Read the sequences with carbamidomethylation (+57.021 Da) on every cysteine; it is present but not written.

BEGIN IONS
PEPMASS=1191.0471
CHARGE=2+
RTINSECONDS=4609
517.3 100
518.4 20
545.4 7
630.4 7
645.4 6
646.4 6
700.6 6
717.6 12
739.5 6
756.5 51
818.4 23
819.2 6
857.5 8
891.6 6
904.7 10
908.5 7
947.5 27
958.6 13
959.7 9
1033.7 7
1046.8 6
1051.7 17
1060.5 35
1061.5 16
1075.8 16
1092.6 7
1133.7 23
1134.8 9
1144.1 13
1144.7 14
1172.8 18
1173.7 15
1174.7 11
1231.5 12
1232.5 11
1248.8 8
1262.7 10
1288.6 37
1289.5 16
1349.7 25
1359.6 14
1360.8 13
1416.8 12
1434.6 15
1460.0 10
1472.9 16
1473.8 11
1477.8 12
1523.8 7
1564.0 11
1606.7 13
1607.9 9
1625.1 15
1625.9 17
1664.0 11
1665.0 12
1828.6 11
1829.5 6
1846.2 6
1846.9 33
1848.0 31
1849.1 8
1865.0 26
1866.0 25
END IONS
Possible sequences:
1) FNPSSGQWQSESVETSIPGMGR (confidence 99%)
Modified residues: none; Precursor mass error: +1.8 ppm; Explained intensity: 54%; Bond coverage: 12 of 21; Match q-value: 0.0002; Protein match: Lipoprotein (MXAN_6658, Q1CXU8); Taxon: Myxococcus xanthus; Observed mass: 2380.080 Da; Order not shown by the fragments: F1-N2, P3-Q7, P18-R22
Ions assigned: 517.3 y5; 630.4 y6; 717.6 y7; 818.4 y8; 947.5 y9; 1046.8 y10; 1133.7 y11; 1262.7 y12; 1349.7 y13; 1477.8 y14; 739.5 y14^2; 1664.0 y15; 1060.5 y20^2; 904.7 b8; 1248.8 b11; 1434.6 b13; 1865.0 b17; 1051.7 y20-H2O^2; 1231.5 b11-NH3; 1416.8 b13-H2O; 1846.9 b17-H2O; 518.4 y5 isotope; 819.2 y8 isotope; 1134.8 y11 isotope; 1232.5 b11-NH3 isotope; 1665.0 y15 isotope; 1848.0 b17-H2O isotope; 1866.0 b17 isotope

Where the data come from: This one is from Myxococcus xanthus DK 1622. Proteolytic enzyme: trypsin. Instrument: LTQ Orbitrap Velos; fragmentation: CID. The fragment scans are low resolution (about ±0.5 m/z).